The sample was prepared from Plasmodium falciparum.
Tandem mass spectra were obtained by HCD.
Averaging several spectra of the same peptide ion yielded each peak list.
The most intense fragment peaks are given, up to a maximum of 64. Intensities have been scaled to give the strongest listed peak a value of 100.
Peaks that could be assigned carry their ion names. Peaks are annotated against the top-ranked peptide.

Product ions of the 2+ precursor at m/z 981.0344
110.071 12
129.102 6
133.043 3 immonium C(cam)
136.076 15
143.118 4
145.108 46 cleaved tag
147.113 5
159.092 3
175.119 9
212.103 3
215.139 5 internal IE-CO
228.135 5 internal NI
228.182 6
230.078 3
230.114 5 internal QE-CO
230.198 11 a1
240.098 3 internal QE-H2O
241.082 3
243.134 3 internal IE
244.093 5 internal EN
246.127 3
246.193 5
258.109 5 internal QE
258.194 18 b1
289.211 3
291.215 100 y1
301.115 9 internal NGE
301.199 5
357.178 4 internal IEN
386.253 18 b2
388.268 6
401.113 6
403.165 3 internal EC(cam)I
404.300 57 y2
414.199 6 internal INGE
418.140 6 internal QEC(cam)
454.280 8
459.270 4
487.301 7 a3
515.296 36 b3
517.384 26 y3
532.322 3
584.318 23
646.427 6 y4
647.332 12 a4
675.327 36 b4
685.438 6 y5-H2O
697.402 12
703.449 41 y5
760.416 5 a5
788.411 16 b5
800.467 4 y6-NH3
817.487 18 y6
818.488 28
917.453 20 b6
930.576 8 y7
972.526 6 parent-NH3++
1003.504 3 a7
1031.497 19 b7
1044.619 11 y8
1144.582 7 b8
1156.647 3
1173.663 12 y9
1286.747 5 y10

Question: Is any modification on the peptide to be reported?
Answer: Yes (an iTRAQ 4-plex tag on the N-terminus, carbamidomethylation on C4 and an iTRAQ 4-plex tag on K14).

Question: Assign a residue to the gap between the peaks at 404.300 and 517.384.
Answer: The step is 113.084; leucine or isoleucine (L/I) has residue mass 113.084 and matches it.

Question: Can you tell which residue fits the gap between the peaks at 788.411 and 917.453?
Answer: With a residue mass of 129.043, glutamate (E) matches the gap of 129.042.

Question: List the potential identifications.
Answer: (itraq4)-IQEC(cam)IENINGEIIK(itraq4), probability 99%

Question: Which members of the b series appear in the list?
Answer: b1, b2, b3, b4, b5, b6, b7 and b8.

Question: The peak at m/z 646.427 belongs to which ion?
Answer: m/z 646.427 corresponds to y4, i.e. the last 4 residues (EIIK), charge 1+.

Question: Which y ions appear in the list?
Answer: y1, y2, y3, y4, y5, y6, y7, y8, y9 and y10.